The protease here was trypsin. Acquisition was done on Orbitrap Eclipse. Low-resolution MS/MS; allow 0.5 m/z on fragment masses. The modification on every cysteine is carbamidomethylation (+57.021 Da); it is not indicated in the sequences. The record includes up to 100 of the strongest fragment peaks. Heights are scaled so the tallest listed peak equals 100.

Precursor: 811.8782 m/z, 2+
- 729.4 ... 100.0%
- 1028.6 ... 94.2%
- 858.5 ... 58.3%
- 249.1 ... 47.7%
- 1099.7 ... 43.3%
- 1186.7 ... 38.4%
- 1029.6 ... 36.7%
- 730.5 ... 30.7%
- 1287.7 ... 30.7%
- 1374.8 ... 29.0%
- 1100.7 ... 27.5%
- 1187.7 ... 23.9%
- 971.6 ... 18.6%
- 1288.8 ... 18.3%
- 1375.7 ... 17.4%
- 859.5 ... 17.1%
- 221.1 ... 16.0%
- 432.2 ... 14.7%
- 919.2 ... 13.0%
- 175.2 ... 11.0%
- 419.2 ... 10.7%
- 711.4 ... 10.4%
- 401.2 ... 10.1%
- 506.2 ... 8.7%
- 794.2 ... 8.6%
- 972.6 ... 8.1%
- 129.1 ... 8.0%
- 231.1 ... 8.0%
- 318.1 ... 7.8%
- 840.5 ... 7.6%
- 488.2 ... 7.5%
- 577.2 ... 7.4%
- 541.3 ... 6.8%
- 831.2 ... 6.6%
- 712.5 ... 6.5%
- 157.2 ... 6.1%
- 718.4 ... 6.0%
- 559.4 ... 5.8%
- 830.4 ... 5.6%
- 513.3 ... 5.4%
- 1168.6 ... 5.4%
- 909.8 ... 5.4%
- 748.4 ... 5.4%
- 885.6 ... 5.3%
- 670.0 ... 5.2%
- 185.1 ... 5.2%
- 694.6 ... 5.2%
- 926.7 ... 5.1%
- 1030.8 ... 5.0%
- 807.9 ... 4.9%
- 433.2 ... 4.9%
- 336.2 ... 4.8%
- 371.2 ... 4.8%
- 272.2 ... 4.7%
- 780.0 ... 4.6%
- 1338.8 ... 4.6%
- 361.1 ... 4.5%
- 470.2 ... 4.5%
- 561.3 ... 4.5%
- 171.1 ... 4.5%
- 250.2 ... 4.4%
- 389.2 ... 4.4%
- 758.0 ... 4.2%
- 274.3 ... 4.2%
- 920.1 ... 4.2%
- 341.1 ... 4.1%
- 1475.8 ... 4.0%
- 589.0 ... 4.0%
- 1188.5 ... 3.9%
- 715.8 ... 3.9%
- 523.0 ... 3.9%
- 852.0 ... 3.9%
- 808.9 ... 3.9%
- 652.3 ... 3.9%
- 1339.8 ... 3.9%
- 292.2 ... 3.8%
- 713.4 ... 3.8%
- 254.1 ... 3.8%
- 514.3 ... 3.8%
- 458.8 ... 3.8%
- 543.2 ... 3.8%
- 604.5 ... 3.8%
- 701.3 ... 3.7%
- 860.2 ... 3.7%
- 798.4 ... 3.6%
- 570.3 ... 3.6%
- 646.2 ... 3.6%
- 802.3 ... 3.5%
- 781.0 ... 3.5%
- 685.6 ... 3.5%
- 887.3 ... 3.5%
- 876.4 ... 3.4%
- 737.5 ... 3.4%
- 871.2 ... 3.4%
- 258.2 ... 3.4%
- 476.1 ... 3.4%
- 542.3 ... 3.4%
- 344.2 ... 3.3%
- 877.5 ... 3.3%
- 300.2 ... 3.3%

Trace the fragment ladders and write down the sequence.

Since the precursor at m/z 811.8782 has charge 2+, its neutral mass is 1621.742 Da.

Here is the y series, read from the C-terminus and starting from water plus a proton (19.018):
y1 175.2: +156.2 = R
y2 361.1: +185.9 = W
y3 432.2: +71.1 = A
y4 561.3: +129.1 = E
y6 729.4: +168.1 = a gap that fits A + P (order open)
y7 858.5: +129.1 = E
y8 971.6: +113.1 = L/I
y9 1028.6: +57.0 = G
y10 1099.7: +71.1 = A
y11 1186.7: +87.0 = S
y12 1287.7: +101.0 = T
y13 1374.8: +87.1 = S
y14 1475.8: +101.0 = T
Between the last y ion and the whole peptide (MH+): 146.9 = a mass that would fit F, or M(+15.99)

Here is the b series, read from the N-terminus and starting from a proton (1.007):
b2 249.1: +248.1 = a gap that fits F + T, or M(+15.99) + T (order open)
b3 336.2: +87.1 = S
b(n) 652.3: +316.1 = a gap that fits C(+57.02) + R (order open)

Result: <146.9>TSTSAGLE<168.1>EAWR, incomplete where a mass is shown. I and L are not distinguished.

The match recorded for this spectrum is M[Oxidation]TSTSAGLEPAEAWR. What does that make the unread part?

M[Oxidation] weighs 147.035, for the gap of 146.9.
PA weighs 168.090, for the gap of 168.1.
The peptide's calculated mass is 1621.741 Da.

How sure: secure
Peak annotations: 175.2 y1+ +R, 361.1 y2+ +W, 432.2 y3+ +A, 561.3 y4+ +E, 729.4 y6+ +PA, 858.5 y7+ +E, 971.6 y8+ +L, 1028.6 y9+ +G, 1099.7 y10+ +A, 1186.7 y11+ +S, 1287.7 y12+ +T, 1374.8 y13+ +S, 1475.8 y14+ +T, 249.1 b2+ +M[Oxidation]T, 336.2 b3+ +S, 652.3 b7+, 157.2 y1-H2O+, 711.4 y6-H2O+, 840.5 y7-H2O+, 1168.6 y11-H2O+, 231.1 b2-H2O+, 318.1 b3-H2O+, 419.2 b4-H2O+, 506.2 b5-H2O+, 577.2 b6-H2O+, 876.4 b9-H2O+, 221.1 a2+, 433.2 y3+ iso1, 730.5 y6+ iso1, 859.5 y7+ iso1, 972.6 y8+ iso1, 1029.6 y9+ iso1, 1100.7 y10+ iso1, 1187.7 y11+ iso1, 1288.8 y12+ iso1, 1375.7 y13+ iso1